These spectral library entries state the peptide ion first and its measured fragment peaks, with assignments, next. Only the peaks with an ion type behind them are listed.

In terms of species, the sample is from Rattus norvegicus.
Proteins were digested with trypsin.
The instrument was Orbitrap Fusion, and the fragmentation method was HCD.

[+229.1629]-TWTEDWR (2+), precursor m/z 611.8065
> 361.199 Th / 999 [y2]
> 175.119 Th / 381 [y1]
> 862.415 Th / 366 [b5]
> 230.170 Th / 358 [whole tag]
> 159.092 Th / 177 [immonium W]
> 331.218 Th / 164 [b1]
> 344.172 Th / 114 [y2-NH3]
> 747.389 Th / 92 [b4]
> 618.346 Th / 83 [b3]
> 158.092 Th / 79 [y1-NH3]
> 517.298 Th / 71 [b2]
> 303.223 Th / 61 [a1]
> 892.396 Th / 40 [y6]
> 719.394 Th / 38 [a4]
> 489.303 Th / 31 [a2]
> 476.226 Th / 25 [y3]
> 600.336 Th / 24 [b3-H2O]
> 844.405 Th / 22 [b5-H2O]
> 590.351 Th / 22 [a3]
Confidence in the match: secure, 99%

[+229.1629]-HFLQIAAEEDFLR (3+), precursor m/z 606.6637
> 514.299 Th / 999 [b2]
> 367.230 Th / 883 [b1]
> 627.383 Th / 724 [b3]
> 435.272 Th / 464 [y3]
> 755.441 Th / 452 [b4]
> 950.459 Th / 433 [y8]
> 120.081 Th / 427 [immonium F]
> 378.225 Th / 427 [b4²⁺]
> 230.170 Th / 370 [whole tag]
> 879.422 Th / 362 [y7]
> 175.119 Th / 317 [y1]
> 679.342 Th / 190 [y5]
> 808.385 Th / 179 [y6]
> 550.299 Th / 169 [y4]
> 339.235 Th / 144 [a1]
> 486.303 Th / 140 [a2]
> 1063.542 Th / 125 [y9]
> 314.195 Th / 124 [b3²⁺]
> 257.653 Th / 117 [b2²⁺]
> 233.165 Th / 93 [FL-CO internal]
> 599.388 Th / 86 [a3]
> 271.177 Th / 81 [y2-NH3]
> 288.203 Th / 79 [y2]
> 201.087 Th / 74 [AE internal]
> 727.446 Th / 67 [a4]
> 356.109 Th / 66 [EED-H2O internal]
> 158.092 Th / 55 [y1-NH3]
> 173.092 Th / 53 [AE-CO internal]
> 790.375 Th / 51 [y6-H2O]
> 242.150 Th / 50 [LQ internal]
> 235.108 Th / 49 [DF-CO internal]
> 418.245 Th / 47 [y3-NH3]
> 445.157 Th / 43 [AEED internal]
> 214.155 Th / 40 [LQ-CO internal]
> 374.120 Th / 38 [EED internal]
> 245.077 Th / 38 [ED internal]
> 261.160 Th / 36 [FL internal]
> 263.103 Th / 34 [DF internal]
Confidence in the match: secure, 99%

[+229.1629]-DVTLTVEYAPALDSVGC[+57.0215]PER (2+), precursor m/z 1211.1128
> 345.197 Th / 999 [b1]
> 545.314 Th / 623 [b3]
> 804.367 Th / 601 [y7]
> 444.266 Th / 438 [b2]
> 384.188 Th / 395 [y3-NH3]
> 658.398 Th / 312 [b4]
> 416.271 Th / 310 [a2]
> 759.446 Th / 297 [b5]
> 230.170 Th / 269 [whole tag]
> 175.119 Th / 242 [y1]
> 397.208 Th / 208 [PALD internal]
> 987.557 Th / 205 [b7]
> 741.436 Th / 200 [b5-H2O]
> 630.403 Th / 139 [a4]
> 401.214 Th / 135 [y3]
> 527.303 Th / 133 [b3-H2O]
> 227.102 Th / 130 [PE internal]
> 517.319 Th / 128 [a3]
> 1201.570 Th / 113 [y11 13C]
> 1200.568 Th / 96 [y11]
> 840.504 Th / 96 [b6-H2O]
> 199.108 Th / 92 [PE-CO internal]
> 169.097 Th / 84 [AP internal]
> 618.267 Th / 78 [y5]
> 640.388 Th / 77 [b4-H2O]
> 141.102 Th / 77 [AP-CO internal]
> 731.451 Th / 71 [a5]
> 858.514 Th / 66 [b6]
> 282.181 Th / 63 [PAL internal]
> 484.241 Th / 56 [PALDS internal]
> 1435.671 Th / 55 [y13 13C]
> 1150.620 Th / 55 [b8]
> 244.129 Th / 54 [SVG internal]
> 717.335 Th / 53 [y6]
> 1272.607 Th / 50 [y12 13C]
> 544.219 Th / 47 [y4-NH3]
> 561.245 Th / 45 [y4]
> 173.128 Th / 42 [VT-CO internal]
> 201.123 Th / 42 [VT internal]
> 1271.605 Th / 41 [y12]
> 287.135 Th / 38 [y2-NH3]
> 136.075 Th / 38 [immonium Y]
> 919.395 Th / 38 [y8]
> 229.118 Th / 37 [VE internal]
> 226.119 Th / 37 [SVG-H2O internal]
> 1434.669 Th / 36 [y13]
> 187.108 Th / 35 [SV internal]
> 158.092 Th / 35 [y1-NH3]
> 330.166 Th / 34 [TVE internal]
> 387.134 Th / 34 [C[+57.0215]PE internal]
> 240.134 Th / 34 [APA internal]
Confidence in the match: secure, 99%

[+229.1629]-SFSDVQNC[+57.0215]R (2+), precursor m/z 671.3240
> 666.330 Th / 999 [b4]
> 230.170 Th / 691 [whole tag]
> 676.319 Th / 519 [y5]
> 175.119 Th / 249 [y1]
> 317.202 Th / 209 [b1]
> 432.166 Th / 177 [y3-NH3]
> 765.399 Th / 155 [b5]
> 318.123 Th / 154 [y2-NH3]
> 158.092 Th / 129 [y1-NH3]
> 289.207 Th / 128 [a1]
> 120.081 Th / 101 [immonium F]
> 551.303 Th / 95 [b3]
> 335.149 Th / 93 [y2]
> 1025.447 Th / 81 [y8]
> 464.271 Th / 74 [b2]
> 436.276 Th / 69 [a2]
> 449.193 Th / 67 [y3]
> 893.457 Th / 65 [b6]
> 878.377 Th / 56 [y7]
> 133.043 Th / 52 [immonium C(cam)]
> 350.135 Th / 50 [FSD internal]
> 577.252 Th / 49 [y4]
> 275.081 Th / 44 [NC[+57.0215] internal]
> 228.134 Th / 42 [VQ internal]
> 560.226 Th / 37 [y4-NH3]
> 865.462 Th / 37 [a6]
> 648.319 Th / 37 [b4-H2O]
> 737.404 Th / 34 [a5]
> 1007.501 Th / 33 [b7]
> 332.124 Th / 32 [FSD-H2O internal]
> 662.321 Th / 31 [p-H2O²⁺]
> 791.344 Th / 31 [y6]
> 403.140 Th / 30 [QNC[+57.0215] internal]
> 342.178 Th / 28 [VQN internal]
> 523.309 Th / 27 [a3]
Confidence in the match: secure, 99%

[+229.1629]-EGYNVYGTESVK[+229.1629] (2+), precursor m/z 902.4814
> 230.170 Th / 999 [whole tag]
> 693.341 Th / 850 [b4]
> 376.276 Th / 391 [y1]
> 551.303 Th / 343 [a3]
> 359.213 Th / 339 [b1]
> 579.298 Th / 323 [b3]
> 416.235 Th / 292 [b2]
> 764.414 Th / 269 [a5]
> 331.218 Th / 255 [a1]
> 792.409 Th / 248 [b5]
> 665.346 Th / 240 [a4]
> 562.377 Th / 176 [y3]
> 136.075 Th / 132 [immonium Y]
> 849.488 Th / 126 [y6]
> 955.473 Th / 122 [b6]
> 475.344 Th / 119 [y2]
> 1012.552 Th / 111 [y7]
> 927.478 Th / 71 [a6]
> 691.419 Th / 66 [y4]
> 193.097 Th / 66 [GY-CO internal]
> 388.240 Th / 59 [a2]
> 1012.491 Th / 57 [b7]
> 335.135 Th / 52 [GYN internal]
> 792.466 Th / 50 [y5]
> 1242.585 Th / 50 [b9]
> 1113.541 Th / 46 [b8]
> 278.113 Th / 40 [YN internal]
> 1085.547 Th / 37 [a8]
> 1111.622 Th / 35 [y8]
> 221.092 Th / 35 [GY internal]
> 1329.618 Th / 30 [b10]
> 434.203 Th / 28 [GYNV internal]
> 673.408 Th / 24 [y4-H2O]
> 1311.603 Th / 23 [b10-H2O]
> 304.129 Th / 23 [YGT-H2O internal]
> 1214.585 Th / 22 [a9]
> 359.249 Th / 22 [y1-NH3]
> 322.139 Th / 21 [YGT internal]
> 377.182 Th / 20 [YNV internal]
Confidence in the match: secure, 99%